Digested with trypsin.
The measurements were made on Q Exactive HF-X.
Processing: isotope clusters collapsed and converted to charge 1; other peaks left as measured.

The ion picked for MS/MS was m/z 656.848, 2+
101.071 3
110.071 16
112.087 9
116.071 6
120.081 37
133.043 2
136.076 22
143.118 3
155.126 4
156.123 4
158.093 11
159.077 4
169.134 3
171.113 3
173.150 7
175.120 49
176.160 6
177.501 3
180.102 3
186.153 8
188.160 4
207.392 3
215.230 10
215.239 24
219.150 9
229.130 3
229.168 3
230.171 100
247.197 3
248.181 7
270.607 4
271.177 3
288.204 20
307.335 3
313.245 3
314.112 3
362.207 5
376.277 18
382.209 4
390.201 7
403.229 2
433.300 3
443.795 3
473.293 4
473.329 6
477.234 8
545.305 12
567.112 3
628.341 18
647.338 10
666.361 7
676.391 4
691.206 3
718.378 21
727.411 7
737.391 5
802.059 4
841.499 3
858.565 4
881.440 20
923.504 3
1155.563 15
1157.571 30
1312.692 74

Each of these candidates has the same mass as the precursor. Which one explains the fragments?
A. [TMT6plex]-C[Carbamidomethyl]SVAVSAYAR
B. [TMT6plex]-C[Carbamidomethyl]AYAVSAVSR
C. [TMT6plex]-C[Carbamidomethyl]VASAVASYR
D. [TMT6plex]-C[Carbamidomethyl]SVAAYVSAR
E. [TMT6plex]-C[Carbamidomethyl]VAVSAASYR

Option D, [TMT6plex]-C[Carbamidomethyl]SVAAYVSAR. b and y ion matches: 7 for A, 4 for B, 6 for C, 9 for D and 3 for E.

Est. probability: 99%
Annotation: y1+ at 175.120, y6+ at 666.361, y7+ at 737.391, y9+ at 923.504, b1+ at 390.201, b2+ at 477.234, b4+ at 647.338, b5+ at 718.378, b6+ at 881.440, y1-NH3+ at 158.093, y2-NH3+ at 229.130, a1+ at 362.207, prec+ at 1312.692, immonium R-NH3 at 112.087, immonium C(cam) at 133.043, immonium Y at 136.076, intact tag at 230.171